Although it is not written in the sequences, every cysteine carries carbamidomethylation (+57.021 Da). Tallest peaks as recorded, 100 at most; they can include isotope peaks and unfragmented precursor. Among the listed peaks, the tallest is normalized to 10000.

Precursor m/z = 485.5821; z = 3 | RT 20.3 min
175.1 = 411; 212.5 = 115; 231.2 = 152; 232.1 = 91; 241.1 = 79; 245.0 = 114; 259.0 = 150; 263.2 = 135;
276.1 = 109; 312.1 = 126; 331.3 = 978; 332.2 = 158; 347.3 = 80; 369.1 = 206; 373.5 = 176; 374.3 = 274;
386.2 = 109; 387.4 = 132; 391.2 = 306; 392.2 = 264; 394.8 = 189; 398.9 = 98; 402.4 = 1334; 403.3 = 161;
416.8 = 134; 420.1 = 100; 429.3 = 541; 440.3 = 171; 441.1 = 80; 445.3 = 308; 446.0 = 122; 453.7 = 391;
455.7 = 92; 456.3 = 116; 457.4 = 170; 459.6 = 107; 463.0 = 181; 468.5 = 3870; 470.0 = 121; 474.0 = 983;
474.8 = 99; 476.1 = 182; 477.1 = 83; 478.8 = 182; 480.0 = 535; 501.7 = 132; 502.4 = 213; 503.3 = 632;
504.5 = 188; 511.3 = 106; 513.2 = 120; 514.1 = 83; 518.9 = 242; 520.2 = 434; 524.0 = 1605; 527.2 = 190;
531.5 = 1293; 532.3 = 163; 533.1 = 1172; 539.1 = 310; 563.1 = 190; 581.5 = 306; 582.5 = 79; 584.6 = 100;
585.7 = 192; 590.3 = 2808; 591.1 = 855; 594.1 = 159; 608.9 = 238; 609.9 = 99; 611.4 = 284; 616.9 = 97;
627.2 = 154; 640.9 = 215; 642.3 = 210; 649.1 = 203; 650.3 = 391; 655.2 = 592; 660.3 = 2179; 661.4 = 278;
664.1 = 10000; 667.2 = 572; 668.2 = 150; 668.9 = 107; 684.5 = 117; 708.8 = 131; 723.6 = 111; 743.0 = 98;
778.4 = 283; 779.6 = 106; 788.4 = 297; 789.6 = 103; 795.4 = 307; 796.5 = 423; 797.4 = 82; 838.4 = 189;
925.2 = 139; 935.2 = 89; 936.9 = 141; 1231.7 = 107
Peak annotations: 175.1 y1, 331.3 y3, 402.4 y4, 531.5 y5, 660.3 y6, 788.4 y7, 468.5 y8^2+, 533.1 y9^2+, 590.3 y10^2+, 664.1 y11^2+, 391.2 b3, 520.2 b4, 667.2 b5, 795.4 b6, 591.1 b10^2+, 640.9 b11^2+, 642.3 y6-H2O, 524.0 y9-H2O^2+, 503.3 b4-NH3, 650.3 b5-NH3, 778.4 b6-NH3, 453.7 b7-H2O^2+, 403.3 y4 M+1, 504.5 b4-NH3 M+1, 532.3 y5 M+1, 661.4 y6 M+1, 668.2 b5 M+1, 789.6 y7 M+1
Peptide call: KFDEFKEEAGVR 99%
Modifications: none; Error: +3.0 ppm; Explained intensity: 71%; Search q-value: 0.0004; Protein match: Pyruvate, phosphate dikinase (ppdK, A0A136WJ78); Location: 156-167; Precursor neutral mass: 1453.724 Da

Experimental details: Species listed for the study: Acetobacterium wieringae and Anaerotignum neopropionicum DSM 3847. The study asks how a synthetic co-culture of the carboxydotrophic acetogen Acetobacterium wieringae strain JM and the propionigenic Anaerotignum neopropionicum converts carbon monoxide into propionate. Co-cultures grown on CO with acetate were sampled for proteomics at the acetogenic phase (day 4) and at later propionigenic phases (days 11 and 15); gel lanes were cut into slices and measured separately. The sample: strain: Acetobacterium wieringae strain JM + Anaerotignum neopropionicum DSM 3847; material: cell pellet; treatment: carbon monoxide with 20 mM acetate; medium: basal medium with 1 mM formate, 0.1 g/L yeast extract, 20 mM acetate, CO/N2/CO2 (50:30:20) headspace; time: day 15; extract: SDS lysate, in-gel trypsin digest; fraction: gel slice 1. Proteins were cut into peptides with trypsin. These are CID spectra acquired on LTQ Orbitrap. Fragments were measured at unit resolution, so match them within 0.5 m/z.